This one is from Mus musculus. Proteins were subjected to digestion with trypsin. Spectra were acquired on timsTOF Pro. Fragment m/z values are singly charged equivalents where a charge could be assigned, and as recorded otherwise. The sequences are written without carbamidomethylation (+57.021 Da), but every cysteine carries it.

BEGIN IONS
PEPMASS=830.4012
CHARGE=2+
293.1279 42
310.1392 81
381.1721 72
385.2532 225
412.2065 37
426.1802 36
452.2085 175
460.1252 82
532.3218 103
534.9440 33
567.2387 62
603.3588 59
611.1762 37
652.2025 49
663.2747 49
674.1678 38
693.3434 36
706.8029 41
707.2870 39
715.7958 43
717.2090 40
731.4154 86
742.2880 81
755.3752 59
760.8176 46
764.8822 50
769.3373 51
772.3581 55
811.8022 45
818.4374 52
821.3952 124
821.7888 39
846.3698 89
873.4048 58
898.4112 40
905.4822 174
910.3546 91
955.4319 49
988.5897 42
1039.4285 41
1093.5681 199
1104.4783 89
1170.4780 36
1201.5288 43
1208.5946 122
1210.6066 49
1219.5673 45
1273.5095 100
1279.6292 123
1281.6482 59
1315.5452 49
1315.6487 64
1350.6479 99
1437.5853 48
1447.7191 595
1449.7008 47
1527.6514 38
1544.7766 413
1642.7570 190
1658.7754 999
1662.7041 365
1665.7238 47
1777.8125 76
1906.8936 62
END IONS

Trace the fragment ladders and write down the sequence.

Neutral precursor mass: 1658.788 Da, from m/z 830.4012 at charge 2+.

y series, C-terminal residue first, counted from water plus a proton (19.018):
y? 385.2532: +366.2354 = unidentified residues
y? 532.3218: +147.0686 = F
y? 603.3588: +71.0370 = A
y? 731.4154: +128.0566 = Q
y? 818.4374: +87.0220 = S
y? 905.4822: +87.0448 = S
y? 1093.5681: +188.0859 = possibly S + T
y? 1208.5946: +115.0265 = D
y? 1279.6292: +71.0346 = A
y? 1350.6479: +71.0187 = A
y? 1447.7191: +97.0712 = P
y? 1544.7766: +97.0575 = P
Spacing between the final y ion and MH+: 115.02 = D

b ions read from the N-terminal end; the starting point is a proton (1.007):
b? 310.1392: +309.1319 = unidentified residues
b? 381.1721: +71.0329 = A
b? 452.2085: +71.0364 = A
b? 567.2387: +115.0302 = D

That gives DPPAAD[188.0859]SSQAF[366.2354]; these steps do not settle the rest.

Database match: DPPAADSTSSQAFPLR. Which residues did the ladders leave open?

188.0859 = ST (calculated 188.080)
366.2354 = PLR (calculated 366.238)
Peptide mass: 1658.790 Da (calculated).

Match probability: 99%
Peak identities: 310.1392 is b(3), 381.1721 is b(4), 385.2532 is y(3), 452.2085 is b(5), 532.3218 is y(4), 567.2387 is b(6), 603.3588 is y(5), 731.4154 is y(6), 818.4374 is y(7), 821.3952 is precursor-H2O++, 905.4822 is y(8), 1039.4285 is b(11)-H2O, 1093.5681 is y(10), 1208.5946 is y(11), 1279.6292 is y(12), 1350.6479 is y(13), 1447.7191 is y(14), 1544.7766 is y(15)